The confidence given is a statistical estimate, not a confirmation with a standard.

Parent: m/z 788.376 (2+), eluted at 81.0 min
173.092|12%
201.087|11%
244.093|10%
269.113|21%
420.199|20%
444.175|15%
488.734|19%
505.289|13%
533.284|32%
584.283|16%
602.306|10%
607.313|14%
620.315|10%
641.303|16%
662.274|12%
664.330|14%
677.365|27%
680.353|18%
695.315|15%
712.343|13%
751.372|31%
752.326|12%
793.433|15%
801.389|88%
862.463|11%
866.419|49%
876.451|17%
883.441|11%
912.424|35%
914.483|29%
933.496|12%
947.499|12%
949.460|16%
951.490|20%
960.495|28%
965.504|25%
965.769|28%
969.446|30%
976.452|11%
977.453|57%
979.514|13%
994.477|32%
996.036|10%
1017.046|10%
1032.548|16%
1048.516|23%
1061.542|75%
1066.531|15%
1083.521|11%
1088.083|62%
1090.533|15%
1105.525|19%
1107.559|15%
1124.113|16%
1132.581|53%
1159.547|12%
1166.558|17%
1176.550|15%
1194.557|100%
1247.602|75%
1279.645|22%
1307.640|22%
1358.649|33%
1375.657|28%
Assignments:
* 269.113 = y(2) +SY
* 607.313 = y(5) +PQL
* 664.330 = y(6) +G
* 801.389 = y(7) +H
* 914.483 = y(8) +I
* 1061.542 = y(9) +F
* 1132.581 = y(10) +A
* 1247.602 = y(11) +D
* 1375.657 = y(12) +Q
* 201.087 = b(2) +AE
* 444.175 = b(4) +QD
* 662.274 = b(6) +AF
* 912.424 = b(8) +IH
* 969.446 = b(9) +G
* 1194.557 = b(11) +PQ
* 1307.640 = b(12) +L
* 1358.649 = y(12)-17
* 1176.550 = b(11)-18
* 173.092 = a(2)
* 1166.558 = a(11)
* 1279.645 = a(12)
* 244.093 = internal QD
* 420.199 = internal HGPQ
Putative IDs: {"AEQDAFIHGPQLSY": "firm, 99%"}
Theoretical neutral mass: 1574.7365 Da | Explained intensity: 48% | Taxon: Mus musculus | Measured neutral mass: 1574.737 Da | Termini: one end was not made by the enzyme | Order not fixed by the main ion series: A1-E2, P10-Q11, S13-Y14

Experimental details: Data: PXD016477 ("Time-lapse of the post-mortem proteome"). Derived from Mus musculus. Dentaries cleaned, crushed, HCl-demineralised; pellet resuspended in ammonium bicarbonate/DTT/urea, trypsin digested; nano-LC C18 120 min gradient on Q Exactive, DDA top-10, label-free spectral counting. Recorded for this sample: strain: CBB6F1; material: mandible (dentary); genotype: wild type; treatment: post-mortem at 21 °C; time: 24 h post-mortem. The sample was digested using trypsin. The instrument in this experiment was Q Exactive.